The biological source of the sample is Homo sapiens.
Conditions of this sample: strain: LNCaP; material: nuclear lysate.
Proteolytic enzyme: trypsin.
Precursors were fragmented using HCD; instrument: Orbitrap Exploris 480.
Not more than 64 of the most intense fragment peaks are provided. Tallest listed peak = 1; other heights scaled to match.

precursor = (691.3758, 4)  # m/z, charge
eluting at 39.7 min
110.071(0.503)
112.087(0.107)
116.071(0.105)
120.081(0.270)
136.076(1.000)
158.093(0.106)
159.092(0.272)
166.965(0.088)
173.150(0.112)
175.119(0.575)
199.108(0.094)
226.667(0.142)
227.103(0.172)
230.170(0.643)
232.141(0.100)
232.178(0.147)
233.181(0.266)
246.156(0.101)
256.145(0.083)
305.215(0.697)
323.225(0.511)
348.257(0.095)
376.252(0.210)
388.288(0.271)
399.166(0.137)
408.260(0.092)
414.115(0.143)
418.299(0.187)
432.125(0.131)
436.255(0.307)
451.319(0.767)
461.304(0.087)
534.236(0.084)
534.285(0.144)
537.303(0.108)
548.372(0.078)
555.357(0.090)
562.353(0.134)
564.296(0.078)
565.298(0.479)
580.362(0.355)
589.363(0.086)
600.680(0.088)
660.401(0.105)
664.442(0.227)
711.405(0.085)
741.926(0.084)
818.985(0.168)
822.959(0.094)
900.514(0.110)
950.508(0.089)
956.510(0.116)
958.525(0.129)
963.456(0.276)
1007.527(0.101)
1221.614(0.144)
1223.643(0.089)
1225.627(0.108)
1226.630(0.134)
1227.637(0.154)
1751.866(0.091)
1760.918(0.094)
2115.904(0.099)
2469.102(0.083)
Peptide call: (+304.21)-MEPWDYPAK(+304.21)QEDK(+304.21)GR (high, 99%)
Chemical formula: C105[13C]21H195N25[15N]6O35S
Calculated mass: 2761.4679 Da
Error: +2.2 ppm
Bond coverage: 7 of 14
Protein match: Small ribosomal subunit protein mS34 (MRPS34, P82930)
Stretches of unproven order: P3-D5, P7-D12
Peak identities: immonium Y 136.076; whole tag 305.215; y(1) 175.119; b(2) 565.298; b(1) 436.255; b(5) 963.456; immonium W 159.092; y(3) 664.442; y(9)(2+) 818.985; int PWD 399.166; y(10)(2+) 900.514; a(2) 537.303; immonium R-17 112.087; y(1)-17 158.093; y(2) 232.141; a(1) 408.260; y(10)(3+) 600.680